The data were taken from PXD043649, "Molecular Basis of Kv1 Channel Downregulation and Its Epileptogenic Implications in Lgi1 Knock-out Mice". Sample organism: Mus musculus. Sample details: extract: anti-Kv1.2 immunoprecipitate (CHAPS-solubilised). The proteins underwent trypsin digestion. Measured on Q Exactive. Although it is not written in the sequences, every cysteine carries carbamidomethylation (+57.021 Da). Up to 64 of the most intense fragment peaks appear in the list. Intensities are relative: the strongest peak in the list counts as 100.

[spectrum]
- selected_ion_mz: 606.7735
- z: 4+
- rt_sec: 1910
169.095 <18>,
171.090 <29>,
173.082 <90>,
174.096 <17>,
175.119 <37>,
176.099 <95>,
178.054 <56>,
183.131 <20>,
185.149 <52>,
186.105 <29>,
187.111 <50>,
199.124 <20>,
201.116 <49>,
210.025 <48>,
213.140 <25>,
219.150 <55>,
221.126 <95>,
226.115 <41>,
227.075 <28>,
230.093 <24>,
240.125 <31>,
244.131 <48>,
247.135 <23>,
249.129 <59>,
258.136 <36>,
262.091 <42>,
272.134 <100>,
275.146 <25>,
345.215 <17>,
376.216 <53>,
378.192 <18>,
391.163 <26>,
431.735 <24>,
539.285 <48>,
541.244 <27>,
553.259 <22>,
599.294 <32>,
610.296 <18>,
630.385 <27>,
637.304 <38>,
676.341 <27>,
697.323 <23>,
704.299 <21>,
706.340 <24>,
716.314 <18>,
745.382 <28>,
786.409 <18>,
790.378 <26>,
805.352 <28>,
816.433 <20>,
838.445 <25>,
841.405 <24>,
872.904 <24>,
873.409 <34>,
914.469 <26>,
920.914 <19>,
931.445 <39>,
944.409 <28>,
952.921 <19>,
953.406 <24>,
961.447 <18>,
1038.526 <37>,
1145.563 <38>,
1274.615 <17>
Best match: GDVFTCSVM[Oxidation]HEAFHNHYTQK, 75%
Fragment annotation: 226.12 [y5+++]; 244.13 [a3]; 376.22 [y3]; 539.29 [y4]; 553.26 [y13+++]; 676.34 [y5]; 697.32 [y11-H2O++]; 706.34 [y11++]; 790.38 [y6]; 872.90 [y14++]; 873.41 [y14++ isotope]; 920.91 [y15-CH4SO++]; 944.41 [y15-NH3++]; 952.92 [y15++]; 1145.56 [y9]; 1274.62 [y10]